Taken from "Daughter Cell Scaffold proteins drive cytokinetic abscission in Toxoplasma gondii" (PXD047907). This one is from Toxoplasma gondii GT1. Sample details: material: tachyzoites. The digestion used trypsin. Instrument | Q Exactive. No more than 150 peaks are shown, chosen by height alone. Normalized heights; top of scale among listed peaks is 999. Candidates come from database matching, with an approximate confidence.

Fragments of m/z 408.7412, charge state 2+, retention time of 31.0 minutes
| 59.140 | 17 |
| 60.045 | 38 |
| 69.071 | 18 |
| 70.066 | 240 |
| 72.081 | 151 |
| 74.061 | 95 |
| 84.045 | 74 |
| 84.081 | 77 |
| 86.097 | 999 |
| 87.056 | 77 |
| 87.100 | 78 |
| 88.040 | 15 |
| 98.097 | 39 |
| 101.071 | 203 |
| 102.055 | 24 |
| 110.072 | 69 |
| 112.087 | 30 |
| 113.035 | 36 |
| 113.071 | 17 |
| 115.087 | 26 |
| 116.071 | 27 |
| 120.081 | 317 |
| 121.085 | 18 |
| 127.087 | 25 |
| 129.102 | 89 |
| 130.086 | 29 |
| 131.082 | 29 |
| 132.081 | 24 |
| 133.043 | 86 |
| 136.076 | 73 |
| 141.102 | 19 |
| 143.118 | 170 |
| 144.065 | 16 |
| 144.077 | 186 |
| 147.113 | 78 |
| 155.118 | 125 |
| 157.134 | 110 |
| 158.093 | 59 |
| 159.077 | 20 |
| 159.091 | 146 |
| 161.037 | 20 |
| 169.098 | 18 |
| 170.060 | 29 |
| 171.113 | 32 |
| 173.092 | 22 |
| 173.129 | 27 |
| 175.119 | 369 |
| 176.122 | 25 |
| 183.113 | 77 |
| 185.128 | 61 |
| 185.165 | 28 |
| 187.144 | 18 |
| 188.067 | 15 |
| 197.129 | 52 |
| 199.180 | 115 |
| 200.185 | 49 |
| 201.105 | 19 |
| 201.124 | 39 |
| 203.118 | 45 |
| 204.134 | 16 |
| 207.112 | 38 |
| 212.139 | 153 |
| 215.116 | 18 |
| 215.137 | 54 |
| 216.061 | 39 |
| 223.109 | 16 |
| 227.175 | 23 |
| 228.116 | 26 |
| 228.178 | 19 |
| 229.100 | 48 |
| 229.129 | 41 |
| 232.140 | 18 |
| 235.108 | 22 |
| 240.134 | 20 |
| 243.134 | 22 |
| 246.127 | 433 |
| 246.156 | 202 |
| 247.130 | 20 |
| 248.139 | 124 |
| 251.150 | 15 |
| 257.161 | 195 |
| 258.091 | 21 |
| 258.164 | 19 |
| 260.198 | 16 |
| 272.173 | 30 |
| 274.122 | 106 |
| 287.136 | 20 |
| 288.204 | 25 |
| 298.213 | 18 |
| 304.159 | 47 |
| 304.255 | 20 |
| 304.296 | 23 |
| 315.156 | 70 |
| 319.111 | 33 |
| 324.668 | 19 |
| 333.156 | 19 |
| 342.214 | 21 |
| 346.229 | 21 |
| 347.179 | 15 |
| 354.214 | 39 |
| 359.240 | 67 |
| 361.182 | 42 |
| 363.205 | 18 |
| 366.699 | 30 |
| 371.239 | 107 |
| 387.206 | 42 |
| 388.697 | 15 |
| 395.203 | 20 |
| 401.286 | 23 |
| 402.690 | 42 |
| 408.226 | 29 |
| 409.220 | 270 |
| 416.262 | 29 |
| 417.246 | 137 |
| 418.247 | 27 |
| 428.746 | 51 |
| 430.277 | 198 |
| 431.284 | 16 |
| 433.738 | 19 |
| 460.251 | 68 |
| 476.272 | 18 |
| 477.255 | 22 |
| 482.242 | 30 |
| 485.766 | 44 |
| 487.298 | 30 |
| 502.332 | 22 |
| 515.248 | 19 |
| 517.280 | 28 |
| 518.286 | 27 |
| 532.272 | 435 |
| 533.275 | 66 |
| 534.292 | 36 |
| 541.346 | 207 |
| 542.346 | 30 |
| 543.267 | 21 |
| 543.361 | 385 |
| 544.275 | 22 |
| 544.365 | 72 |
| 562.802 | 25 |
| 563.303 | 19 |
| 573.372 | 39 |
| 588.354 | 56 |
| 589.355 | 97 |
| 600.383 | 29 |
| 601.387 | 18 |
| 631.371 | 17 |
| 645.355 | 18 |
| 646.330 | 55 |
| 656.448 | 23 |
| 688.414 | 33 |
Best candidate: C(cam)LLAIAR 99%
Modifications: carbamidomethylation on C1
Elemental formula: C35H65N11O9S
Precursor error: -1.1 ppm
Intensity explained: 32%
Source protein: Uncharacterized protein (TGGT1_224980, S7W520)
Protein positions: 245-251
Protein's organism: Toxoplasma gondii
Precursor neutral mass: 815.468 Da
What each peak is:
m/z 86.097: imm. L/I
m/z 87.100: imm. L/I M+1
m/z 112.087: imm. R-NH3
m/z 133.043: a1
m/z 158.093: y1-NH3
m/z 175.119: y1
m/z 176.122: y1 M+1
m/z 229.129: y2-NH3
m/z 246.127: a2
m/z 246.156: y2
m/z 247.130: a2 M+1
m/z 274.122: b2
m/z 298.213: int. LLA
m/z 342.214: y3-NH3
m/z 359.240: y3
m/z 387.206: b3
m/z 430.277: y4
m/z 431.284: y4 M+1
m/z 543.361: y5
m/z 544.365: y5 M+1
m/z 656.448: y6